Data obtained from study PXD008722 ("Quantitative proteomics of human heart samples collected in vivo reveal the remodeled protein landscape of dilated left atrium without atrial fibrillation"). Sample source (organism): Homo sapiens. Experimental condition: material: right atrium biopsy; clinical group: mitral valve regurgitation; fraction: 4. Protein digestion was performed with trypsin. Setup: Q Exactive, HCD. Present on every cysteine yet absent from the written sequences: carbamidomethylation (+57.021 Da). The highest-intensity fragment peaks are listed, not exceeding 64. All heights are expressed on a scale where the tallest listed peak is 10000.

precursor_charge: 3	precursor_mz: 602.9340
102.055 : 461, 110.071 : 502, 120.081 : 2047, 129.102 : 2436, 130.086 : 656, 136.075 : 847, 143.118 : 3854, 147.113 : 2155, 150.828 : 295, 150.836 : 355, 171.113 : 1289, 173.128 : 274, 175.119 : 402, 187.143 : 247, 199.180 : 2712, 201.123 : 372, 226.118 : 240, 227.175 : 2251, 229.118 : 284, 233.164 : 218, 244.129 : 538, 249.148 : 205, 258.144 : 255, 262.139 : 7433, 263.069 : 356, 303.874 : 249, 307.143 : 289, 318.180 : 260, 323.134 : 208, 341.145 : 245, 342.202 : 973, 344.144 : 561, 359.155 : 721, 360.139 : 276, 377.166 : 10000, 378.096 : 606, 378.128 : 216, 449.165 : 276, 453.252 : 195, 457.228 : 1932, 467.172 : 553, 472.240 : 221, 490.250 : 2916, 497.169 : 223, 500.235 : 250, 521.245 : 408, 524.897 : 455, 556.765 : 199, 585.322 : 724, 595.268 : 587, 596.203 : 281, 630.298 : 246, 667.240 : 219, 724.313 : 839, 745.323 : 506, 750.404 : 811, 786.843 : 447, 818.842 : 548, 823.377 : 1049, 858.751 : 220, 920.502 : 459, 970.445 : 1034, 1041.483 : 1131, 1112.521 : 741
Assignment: AVM(ox)DDFAAFVEKCCK
Estimated probability: 0.99
Share of listed intensity explained: 36%
Bonds covered: 12 of 14
Protein: Albumin (ALB, P02768)
Precursor neutral mass: 1805.780 Da
Order not shown by the fragments: A1-V2
Ion assignments:
102.055 : 461 <imm E>, 110.071 : 502 <unknown>, 120.081 : 2047 <imm F>, 129.102 : 2436 <y(1)-H2O>, 130.086 : 656 <y(1)-NH3>, 136.075 : 847 <unknown>, 143.118 : 3854 <a(2)>, 147.113 : 2155 <y(1)>, 150.828 : 295 <unknown>, 150.836 : 355 <unknown>, 171.113 : 1289 <b(2)>, 173.128 : 274 <unknown>, 175.119 : 402 <unknown>, 187.143 : 247 <unknown>, 199.180 : 2712 <unknown>, 201.123 : 372 <unknown>, 226.118 : 240 <unknown>, 227.175 : 2251 <unknown>, 229.118 : 284 <unknown>, 233.164 : 218 <unknown>, 244.129 : 538 <unknown>, 249.148 : 205 <unknown>, 258.144 : 255 <unknown>, 262.139 : 7433 <unknown>, 263.069 : 356 <unknown>, 303.874 : 249 <unknown>, 307.143 : 289 <y(2)>, 318.180 : 260 <AFV internal>, 323.134 : 208 <unknown>, 341.145 : 245 <unknown>, 342.202 : 973 <unknown>, 344.144 : 561 <unknown>, 359.155 : 721 <unknown>, 360.139 : 276 <unknown>, 377.166 : 10000 <unknown>, 378.096 : 606 <M(ox)DD internal>, 378.128 : 216 <DDF internal>, 449.165 : 276 <y(3)-H2O>, 453.252 : 195 <unknown>, 457.228 : 1932 <unknown>, 467.172 : 553 <y(3)>, 472.240 : 221 <unknown>, 490.250 : 2916 <unknown>, 497.169 : 223 <unknown>, 500.235 : 250 <unknown>, 521.245 : 408 <y(8) 2+>, 524.897 : 455 <unknown>, 556.765 : 199 <y(9) 2+>, 585.322 : 724 <unknown>, 595.268 : 587 <y(4)>, 596.203 : 281 <unknown>, 630.298 : 246 <y(10) 2+>, 667.240 : 219 <unknown>, 724.313 : 839 <y(5)>, 745.323 : 506 <y(12) 2+>, 750.404 : 811 <unknown>, 786.843 : 447 <y(13)-CH4SO 2+>, 818.842 : 548 <y(13) 2+>, 823.377 : 1049 <y(6)>, 858.751 : 220 <unknown>, 920.502 : 459 <unknown>, 970.445 : 1034 <y(7)>, 1041.483 : 1131 <y(8)>, 1112.521 : 741 <y(9)>